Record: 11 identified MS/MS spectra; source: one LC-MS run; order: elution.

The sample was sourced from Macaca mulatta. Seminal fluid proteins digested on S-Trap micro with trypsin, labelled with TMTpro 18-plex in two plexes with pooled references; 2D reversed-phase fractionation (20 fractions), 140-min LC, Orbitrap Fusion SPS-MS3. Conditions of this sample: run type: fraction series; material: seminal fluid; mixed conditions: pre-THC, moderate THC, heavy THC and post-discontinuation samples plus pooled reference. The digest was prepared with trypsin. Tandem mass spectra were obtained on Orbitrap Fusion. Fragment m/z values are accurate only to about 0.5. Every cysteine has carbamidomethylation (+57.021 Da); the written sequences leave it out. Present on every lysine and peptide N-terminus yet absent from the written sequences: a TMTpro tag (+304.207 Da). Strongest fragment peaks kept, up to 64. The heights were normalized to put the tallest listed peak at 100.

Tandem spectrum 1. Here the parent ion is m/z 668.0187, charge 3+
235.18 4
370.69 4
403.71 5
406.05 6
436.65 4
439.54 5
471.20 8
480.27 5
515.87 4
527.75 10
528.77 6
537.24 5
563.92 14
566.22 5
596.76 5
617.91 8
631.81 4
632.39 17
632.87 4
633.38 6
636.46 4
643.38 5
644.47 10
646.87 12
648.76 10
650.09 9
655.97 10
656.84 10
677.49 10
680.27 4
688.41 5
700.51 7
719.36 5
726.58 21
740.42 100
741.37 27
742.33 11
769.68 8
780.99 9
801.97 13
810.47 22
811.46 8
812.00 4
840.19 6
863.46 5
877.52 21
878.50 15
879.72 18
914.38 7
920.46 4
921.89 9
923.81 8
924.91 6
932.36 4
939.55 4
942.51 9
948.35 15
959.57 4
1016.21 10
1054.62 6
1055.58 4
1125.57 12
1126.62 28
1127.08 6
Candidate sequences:
1. MAVGFMLAHPYGFTR (very strong, 99%)
Assignments:
* 480.27 = y4
* 643.38 = y5
* 740.42 = y6
* 877.52 = y7
* 948.35 = y8
* 596.76 = y10^2
* 810.47 = b5
* 1054.62 = b7
* 527.75 = b7^2
* 1125.57 = b8
* 631.81 = b9^2
* 741.37 = y6 isotope
* 811.46 = b5 isotope
* 878.50 = y7 isotope
* 1055.58 = b7 isotope

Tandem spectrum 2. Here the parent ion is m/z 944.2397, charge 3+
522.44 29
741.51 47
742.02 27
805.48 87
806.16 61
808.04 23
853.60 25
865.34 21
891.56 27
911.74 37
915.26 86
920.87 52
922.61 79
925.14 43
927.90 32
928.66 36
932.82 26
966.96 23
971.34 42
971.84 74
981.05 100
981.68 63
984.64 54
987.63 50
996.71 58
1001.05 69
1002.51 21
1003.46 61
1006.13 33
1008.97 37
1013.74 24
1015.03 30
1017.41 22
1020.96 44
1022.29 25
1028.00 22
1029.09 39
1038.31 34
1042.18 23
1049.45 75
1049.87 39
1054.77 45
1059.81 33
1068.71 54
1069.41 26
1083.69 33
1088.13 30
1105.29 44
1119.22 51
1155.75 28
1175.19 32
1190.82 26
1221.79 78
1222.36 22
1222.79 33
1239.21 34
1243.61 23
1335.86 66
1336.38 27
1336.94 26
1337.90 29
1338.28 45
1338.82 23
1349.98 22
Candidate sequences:
1. QVFGEAIKQPGITFIAAK (strong, 90%)
Assignments:
* 522.44 = y2
* 853.60 = y5
* 1221.79 = y9
* 1349.98 = y10
* 891.56 = y11^2
* 865.34 = b5
* 1049.45 = b7
* 741.51 = b8^2
* 805.48 = b9^2
* 1190.82 = b17^2 or y17-H2O^2

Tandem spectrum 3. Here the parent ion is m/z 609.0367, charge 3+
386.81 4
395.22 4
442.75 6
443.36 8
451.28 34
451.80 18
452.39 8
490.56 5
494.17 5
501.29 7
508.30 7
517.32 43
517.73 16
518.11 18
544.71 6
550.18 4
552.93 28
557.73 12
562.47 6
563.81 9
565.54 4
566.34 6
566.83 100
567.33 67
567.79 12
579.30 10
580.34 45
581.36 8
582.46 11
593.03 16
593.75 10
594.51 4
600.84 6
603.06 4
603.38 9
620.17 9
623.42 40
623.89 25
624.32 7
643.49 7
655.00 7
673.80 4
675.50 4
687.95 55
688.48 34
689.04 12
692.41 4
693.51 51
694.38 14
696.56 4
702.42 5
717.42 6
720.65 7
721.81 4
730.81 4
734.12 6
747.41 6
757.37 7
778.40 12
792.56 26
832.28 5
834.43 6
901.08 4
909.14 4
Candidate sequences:
1. LFHSLMVLEK (very strong, 99%)
Assignments:
* 451.28 = y1
* 580.34 = y2
* 693.51 = y3
* 792.56 = y4
* 565.54 = b2
* 702.42 = b3
* 451.80 = b5^2
* 517.32 = b6^2
* 566.83 = b7^2
* 623.42 = b8^2
* 687.95 = b9^2
* 675.50 = y3-H2O
* 603.38 = precursor-H2O^3
* 581.36 = y2 isotope
* 694.38 = y3 isotope

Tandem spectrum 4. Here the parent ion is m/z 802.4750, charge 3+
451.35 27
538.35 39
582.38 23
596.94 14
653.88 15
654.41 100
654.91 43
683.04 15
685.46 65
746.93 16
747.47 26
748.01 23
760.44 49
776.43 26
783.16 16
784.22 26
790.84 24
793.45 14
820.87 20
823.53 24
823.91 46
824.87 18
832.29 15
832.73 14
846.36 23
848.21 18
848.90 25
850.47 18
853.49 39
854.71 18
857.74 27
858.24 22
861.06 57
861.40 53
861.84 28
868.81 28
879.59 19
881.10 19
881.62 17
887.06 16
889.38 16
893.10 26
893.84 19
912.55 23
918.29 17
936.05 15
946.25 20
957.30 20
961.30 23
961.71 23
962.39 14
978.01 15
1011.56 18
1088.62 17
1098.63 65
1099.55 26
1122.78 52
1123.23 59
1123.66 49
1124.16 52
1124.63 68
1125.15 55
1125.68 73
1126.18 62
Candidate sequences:
1. NLLDKDWNIFSK (very strong, 99%)
Assignments:
* 451.35 = y1
* 538.35 = y2
* 685.46 = y3
* 912.55 = y5
* 1098.63 = y6
* 823.91 = y8^2
* 881.10 = y9^2
* 760.44 = b4
* 596.94 = b5^2
* 654.41 = b6^2
* 747.47 = b7^2
* 861.06 = b9^2
* 978.01 = b11^2
* 1099.55 = y6 isotope

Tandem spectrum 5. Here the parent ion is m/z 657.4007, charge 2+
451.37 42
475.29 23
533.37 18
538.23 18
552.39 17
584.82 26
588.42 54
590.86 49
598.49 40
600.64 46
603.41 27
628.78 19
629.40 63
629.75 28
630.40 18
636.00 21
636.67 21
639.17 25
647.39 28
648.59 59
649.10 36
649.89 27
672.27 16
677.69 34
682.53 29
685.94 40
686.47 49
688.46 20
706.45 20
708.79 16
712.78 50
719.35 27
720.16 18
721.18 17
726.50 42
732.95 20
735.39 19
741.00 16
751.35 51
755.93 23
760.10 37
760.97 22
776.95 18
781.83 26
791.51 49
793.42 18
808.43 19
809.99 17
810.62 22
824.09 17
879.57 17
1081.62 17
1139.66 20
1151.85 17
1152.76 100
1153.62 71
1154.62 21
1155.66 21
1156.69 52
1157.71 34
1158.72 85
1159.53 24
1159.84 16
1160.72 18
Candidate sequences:
1. GLLYQLFR (strong, 90%)
Assignments:
* 726.50 = y5
* 475.29 = b2
* 588.42 = b3
* 751.35 = b4
* 879.57 = b5
* 1139.66 = b7
* 648.59 = precursor-H2O^2

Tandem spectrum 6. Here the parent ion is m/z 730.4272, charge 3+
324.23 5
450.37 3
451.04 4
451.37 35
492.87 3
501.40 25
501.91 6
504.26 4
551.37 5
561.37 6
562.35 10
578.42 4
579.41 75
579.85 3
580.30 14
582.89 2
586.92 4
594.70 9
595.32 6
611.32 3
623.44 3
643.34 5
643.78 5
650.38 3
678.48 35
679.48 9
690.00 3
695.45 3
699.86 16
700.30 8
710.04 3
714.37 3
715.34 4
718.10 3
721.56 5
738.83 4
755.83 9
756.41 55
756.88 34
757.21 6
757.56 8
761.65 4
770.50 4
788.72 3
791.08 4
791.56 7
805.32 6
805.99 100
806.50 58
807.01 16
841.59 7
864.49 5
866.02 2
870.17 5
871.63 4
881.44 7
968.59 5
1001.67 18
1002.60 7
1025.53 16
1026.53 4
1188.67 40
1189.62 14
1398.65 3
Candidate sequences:
1. IYNWSGYPLLVQK (very strong, 99%)
Assignments:
* 451.37 = y1
* 579.41 = y2
* 678.48 = y3
* 791.56 = y4
* 1001.67 = y6
* 501.40 = y6^2
* 582.89 = y7^2
* 611.32 = y8^2
* 695.45 = b3
* 881.44 = b4
* 968.59 = b5
* 1025.53 = b6
* 1188.67 = b7
* 594.70 = b7^2
* 643.34 = b8^2
* 1398.65 = b9
* 699.86 = b9^2
* 756.41 = b10^2
* 805.99 = b11^2
* 870.17 = b12^2
* 561.37 = y2-H2O
* 562.35 = y2-NH3
* 864.49 = b4-NH3
* 504.26 = b6-H2O^2
* 679.48 = y3 isotope
* 1002.60 = y6 isotope
* 1026.53 = b6 isotope
* 1189.62 = b7 isotope

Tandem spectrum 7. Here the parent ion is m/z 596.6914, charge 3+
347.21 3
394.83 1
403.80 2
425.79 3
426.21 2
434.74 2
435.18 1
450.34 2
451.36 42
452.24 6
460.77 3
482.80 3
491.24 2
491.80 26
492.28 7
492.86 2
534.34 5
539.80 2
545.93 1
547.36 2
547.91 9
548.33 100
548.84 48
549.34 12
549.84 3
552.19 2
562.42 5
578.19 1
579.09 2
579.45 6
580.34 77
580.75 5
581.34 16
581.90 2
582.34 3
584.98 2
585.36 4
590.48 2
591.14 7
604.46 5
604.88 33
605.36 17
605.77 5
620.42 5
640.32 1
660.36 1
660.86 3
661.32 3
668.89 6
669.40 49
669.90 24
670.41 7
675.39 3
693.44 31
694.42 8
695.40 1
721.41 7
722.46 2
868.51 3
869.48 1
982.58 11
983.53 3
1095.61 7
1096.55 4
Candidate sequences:
1. MLATFNLLEK (very strong, 99%)
Assignments:
* 451.36 = y1
* 580.34 = y2
* 693.44 = y3
* 347.21 = y3^2
* 460.77 = y5^2
* 534.34 = y6^2
* 584.98 = y7^2
* 721.41 = b4
* 868.51 = b5
* 434.74 = b5^2
* 982.58 = b6
* 491.80 = b6^2
* 1095.61 = b7
* 548.33 = b7^2
* 604.88 = b8^2
* 669.40 = b9^2
* 562.42 = y2-H2O
* 675.39 = y3-H2O
* 482.80 = b6-H2O^2
* 452.24 = y1 isotope
* 694.42 = y3 isotope
* 722.46 = b4 isotope
* 869.48 = b5 isotope
* 983.53 = b6 isotope
* 1096.55 = b7 isotope

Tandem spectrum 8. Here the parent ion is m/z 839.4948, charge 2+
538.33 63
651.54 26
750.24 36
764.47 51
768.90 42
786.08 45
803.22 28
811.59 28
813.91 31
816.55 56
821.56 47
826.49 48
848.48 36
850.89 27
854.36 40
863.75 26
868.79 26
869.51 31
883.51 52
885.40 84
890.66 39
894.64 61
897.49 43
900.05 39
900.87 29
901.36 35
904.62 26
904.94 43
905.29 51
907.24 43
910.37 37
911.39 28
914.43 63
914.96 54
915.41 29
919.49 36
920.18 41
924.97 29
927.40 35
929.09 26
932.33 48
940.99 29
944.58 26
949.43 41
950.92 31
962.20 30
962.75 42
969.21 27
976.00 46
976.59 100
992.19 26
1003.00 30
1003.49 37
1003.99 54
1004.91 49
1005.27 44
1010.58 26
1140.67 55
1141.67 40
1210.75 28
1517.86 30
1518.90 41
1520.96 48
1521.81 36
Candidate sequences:
1. YSLMDLLSK (strong, 90%)
Assignments:
* 538.33 = y2
* 651.54 = y3
* 764.47 = y4
* 1010.58 = y6
* 1210.75 = y8
* 914.43 = b5
* 1140.67 = b7
* 1141.67 = b7 isotope

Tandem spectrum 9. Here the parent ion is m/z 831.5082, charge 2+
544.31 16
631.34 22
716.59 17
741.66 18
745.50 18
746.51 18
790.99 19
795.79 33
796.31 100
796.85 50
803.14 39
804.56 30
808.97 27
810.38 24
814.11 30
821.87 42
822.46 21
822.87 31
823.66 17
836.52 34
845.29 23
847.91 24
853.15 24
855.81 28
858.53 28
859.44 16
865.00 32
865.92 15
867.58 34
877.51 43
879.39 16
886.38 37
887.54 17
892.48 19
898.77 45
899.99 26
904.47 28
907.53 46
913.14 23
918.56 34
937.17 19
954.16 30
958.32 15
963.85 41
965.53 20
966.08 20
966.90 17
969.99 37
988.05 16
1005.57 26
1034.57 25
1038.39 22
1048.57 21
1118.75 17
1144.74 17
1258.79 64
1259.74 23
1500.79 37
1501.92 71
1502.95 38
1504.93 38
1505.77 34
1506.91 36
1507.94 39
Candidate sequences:
1. VNLNIFLLGAAGR (strong, 90%)
Assignments:
* 544.31 = y6
* 804.56 = y8
* 1144.74 = y11
* 1258.79 = y12
* 631.34 = b3
* 745.50 = b4
* 858.53 = b5
* 1005.57 = b6
* 1118.75 = b7
* 822.46 = precursor-H2O^2
* 859.44 = b5 isotope
* 1259.74 = y12 isotope

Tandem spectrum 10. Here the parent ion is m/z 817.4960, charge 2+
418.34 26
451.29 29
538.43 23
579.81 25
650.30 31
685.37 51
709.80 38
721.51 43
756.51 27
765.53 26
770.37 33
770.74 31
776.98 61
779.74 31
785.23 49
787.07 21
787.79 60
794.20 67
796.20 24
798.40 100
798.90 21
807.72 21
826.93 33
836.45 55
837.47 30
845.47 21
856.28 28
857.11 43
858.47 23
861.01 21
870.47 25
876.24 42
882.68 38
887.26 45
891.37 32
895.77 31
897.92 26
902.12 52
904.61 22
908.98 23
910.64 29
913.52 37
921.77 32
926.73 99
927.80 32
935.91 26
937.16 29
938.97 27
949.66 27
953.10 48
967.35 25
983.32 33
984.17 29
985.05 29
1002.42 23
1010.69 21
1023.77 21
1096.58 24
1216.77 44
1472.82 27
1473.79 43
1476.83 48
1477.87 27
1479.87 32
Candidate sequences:
1. LGFVDLFSK (very strong, 99%)
Assignments:
* 451.29 = y1
* 538.43 = y2
* 685.37 = y3
* 798.40 = y4
* 913.52 = y5
* 1216.77 = y8
* 418.34 = b1
* 721.51 = b4
* 836.45 = b5
* 949.66 = b6
* 1096.58 = b7
* 837.47 = b5 isotope

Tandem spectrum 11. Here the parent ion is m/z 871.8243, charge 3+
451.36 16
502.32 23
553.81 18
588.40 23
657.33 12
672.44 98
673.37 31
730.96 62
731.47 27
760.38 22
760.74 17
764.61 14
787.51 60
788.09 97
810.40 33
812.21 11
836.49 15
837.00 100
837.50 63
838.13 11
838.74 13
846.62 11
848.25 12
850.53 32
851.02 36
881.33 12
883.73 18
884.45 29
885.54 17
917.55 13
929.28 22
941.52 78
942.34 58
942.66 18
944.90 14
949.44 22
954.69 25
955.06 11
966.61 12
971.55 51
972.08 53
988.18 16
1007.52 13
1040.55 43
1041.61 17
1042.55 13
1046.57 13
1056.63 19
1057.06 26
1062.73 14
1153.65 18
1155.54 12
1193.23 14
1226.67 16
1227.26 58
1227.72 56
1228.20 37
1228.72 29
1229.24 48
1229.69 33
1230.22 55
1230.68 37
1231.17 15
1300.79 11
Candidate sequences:
1. WNFEKFLVGPDGIPVMR (very strong, 99%)
Assignments:
* 502.32 = y4
* 672.44 = y6
* 787.51 = y7
* 884.45 = y8
* 941.52 = y9
* 1040.55 = y10
* 1153.65 = y11
* 1300.79 = y12
* 881.33 = b4
* 657.33 = b5^2
* 730.96 = b6^2
* 837.00 = b8^2
* 971.55 = b11^2
* 1056.63 = b13^2
* 673.37 = y6 isotope
* 885.54 = y8 isotope
* 942.34 = y9 isotope
* 1041.61 = y10 isotope